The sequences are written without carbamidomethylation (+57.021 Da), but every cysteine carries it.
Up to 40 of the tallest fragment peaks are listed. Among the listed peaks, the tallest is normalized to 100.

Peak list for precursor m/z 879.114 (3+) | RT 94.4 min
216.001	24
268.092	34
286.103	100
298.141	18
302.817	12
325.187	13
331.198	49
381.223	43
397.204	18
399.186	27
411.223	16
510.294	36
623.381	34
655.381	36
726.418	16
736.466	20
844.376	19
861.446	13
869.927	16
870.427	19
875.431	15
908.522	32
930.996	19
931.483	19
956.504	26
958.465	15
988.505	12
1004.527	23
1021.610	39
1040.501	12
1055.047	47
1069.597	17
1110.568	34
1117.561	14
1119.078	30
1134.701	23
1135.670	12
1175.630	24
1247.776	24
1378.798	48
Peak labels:
| m/z | ion |
|---|---|
| 331.20 | y3 +PSK |
| 655.38 | y6 +PLN |
| 726.42 | y7 +A |
| 956.50 | y9 +TE |
| 1069.60 | y10 +L |
| 1378.80 | y13 +PVL |
| 931.00 | y17(2+) |
| 1004.53 | y18(2+) +F |
| 1055.05 | y19(2+) +T |
| 1119.08 | y20(2+) +Q |
| 1175.63 | y21(2+) +L |
| 286.10 | b2 +(ac)-DQ |
| 399.19 | b3 +L |
| 1110.57 | y20-NH3(2+) |
| 268.09 | b2-H2O |
| 844.38 | b7-H2O |
| 298.14 | internal-EAP |
| 325.19 | internal-PLN |
| 411.22 | internal-EAPL |
Top candidate: (ac)-DQLQTFSEEHPVLLTEAPLNPSK
ID confidence: 80%
Neutral mass: 2634.320 Da

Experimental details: Biological source: Mus musculus. The sample: strain: C57BL/6; material: jejunum enterocytes. For digestion, trypsin was used. Fragment ions were generated by HCD.